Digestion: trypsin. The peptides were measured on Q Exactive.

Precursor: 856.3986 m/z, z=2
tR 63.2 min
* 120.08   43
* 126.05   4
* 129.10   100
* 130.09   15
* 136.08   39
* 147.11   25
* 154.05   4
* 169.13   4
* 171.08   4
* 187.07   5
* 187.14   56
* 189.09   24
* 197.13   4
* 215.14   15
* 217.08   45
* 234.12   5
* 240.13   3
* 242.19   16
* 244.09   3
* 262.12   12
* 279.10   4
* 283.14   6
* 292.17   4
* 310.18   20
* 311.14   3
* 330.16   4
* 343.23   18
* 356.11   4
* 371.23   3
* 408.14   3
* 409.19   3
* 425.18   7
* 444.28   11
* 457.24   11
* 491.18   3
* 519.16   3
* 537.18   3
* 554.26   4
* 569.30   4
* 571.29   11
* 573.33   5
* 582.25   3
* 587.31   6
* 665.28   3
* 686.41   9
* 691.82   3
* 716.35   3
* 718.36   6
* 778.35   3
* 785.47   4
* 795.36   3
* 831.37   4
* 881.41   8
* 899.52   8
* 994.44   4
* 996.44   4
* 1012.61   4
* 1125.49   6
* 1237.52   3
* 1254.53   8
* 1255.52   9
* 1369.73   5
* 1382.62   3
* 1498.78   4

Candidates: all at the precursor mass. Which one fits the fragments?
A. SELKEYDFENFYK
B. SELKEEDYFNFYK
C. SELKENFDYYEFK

Select B (SELKEEDYFNFYK).

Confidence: very strong
Identified fragments: y1 147.11 | y2 310.18 | y3 457.24 | y4 571.29 | y5 718.36 | y6 881.41 | y7 996.44 | y8 1125.49 | y9 1254.53 | y10 1382.62 | y10(2+) 691.82 | b2 217.08 | b3 330.16 | b5 587.31 | b6 716.35 | b7 831.37 | b8 994.44 | y1-H2O 129.10 | y1-NH3 130.09 | y2-H2O 292.17 | y4-NH3 554.26 | b5-H2O 569.30 | a2 189.09 | FN-CO internal 234.12 | LK internal 242.19 | FN internal 262.12 | DY internal 279.10 | YF-CO internal 283.14 | YF internal 311.14 | ELK internal 371.23 | EDY internal 408.14 | FNF internal 409.19 | YFN internal 425.18 | EEDY internal 537.18 | immonium F 120.08 | immonium Y 136.08